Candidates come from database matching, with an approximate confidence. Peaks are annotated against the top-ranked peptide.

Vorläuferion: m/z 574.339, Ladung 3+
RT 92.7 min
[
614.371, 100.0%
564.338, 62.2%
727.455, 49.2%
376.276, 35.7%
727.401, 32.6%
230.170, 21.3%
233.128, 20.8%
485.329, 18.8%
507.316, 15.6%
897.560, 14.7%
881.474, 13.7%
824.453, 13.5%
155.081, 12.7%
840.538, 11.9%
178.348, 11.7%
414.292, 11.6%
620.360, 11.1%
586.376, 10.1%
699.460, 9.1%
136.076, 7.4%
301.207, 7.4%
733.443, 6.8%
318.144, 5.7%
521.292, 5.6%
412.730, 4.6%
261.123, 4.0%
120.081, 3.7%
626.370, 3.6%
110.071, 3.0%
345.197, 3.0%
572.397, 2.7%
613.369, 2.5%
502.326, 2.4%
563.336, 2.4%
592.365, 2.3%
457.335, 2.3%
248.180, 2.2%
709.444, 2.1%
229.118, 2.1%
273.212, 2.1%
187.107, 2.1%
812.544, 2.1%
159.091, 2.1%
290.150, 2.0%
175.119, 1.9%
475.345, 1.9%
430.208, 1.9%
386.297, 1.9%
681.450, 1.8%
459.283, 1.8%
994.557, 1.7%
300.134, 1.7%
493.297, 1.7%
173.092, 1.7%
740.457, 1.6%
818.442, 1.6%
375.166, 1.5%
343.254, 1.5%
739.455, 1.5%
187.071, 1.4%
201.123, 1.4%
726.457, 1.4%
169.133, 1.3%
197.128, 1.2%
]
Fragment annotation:
136.08: imm. Y
155.08: internal-GP
230.17: whole tag
233.13: internal-PY-CO
261.12: internal-PY
273.21: a1
301.21: b1
318.14: internal-GPY
375.17: internal-GPYG
376.28: y1
386.30: a2
412.73: y5^2
414.29: b2
457.34: a3
485.33: b3
507.32: y2
564.34: y3
586.38: a4
614.37: b4
699.46: a5
709.44: b5-H2O
727.40: y4
727.46: b5
812.54: a6
824.45: y5
840.54: b6
881.47: y6
897.56: b7
994.56: y7
Candidate peptides:
1) (tmt)-ALAEILGPYGMK(tmt) | 65%
2) (tmt)-ALAELLGPYGMK(tmt) | 35%
Mass alone cannot separate the I and L versions.

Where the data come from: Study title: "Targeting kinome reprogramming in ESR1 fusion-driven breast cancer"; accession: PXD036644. Species listed for the study: Homo sapiens and Mus musculus. Sample details: material: patient-derived xenograft tumor; clinical group: ER-positive breast cancer; fraction: 05. Protein digestion was performed with trypsin. The peptide ions were fragmented by HCD; the mass spectrometer was LTQ Orbitrap.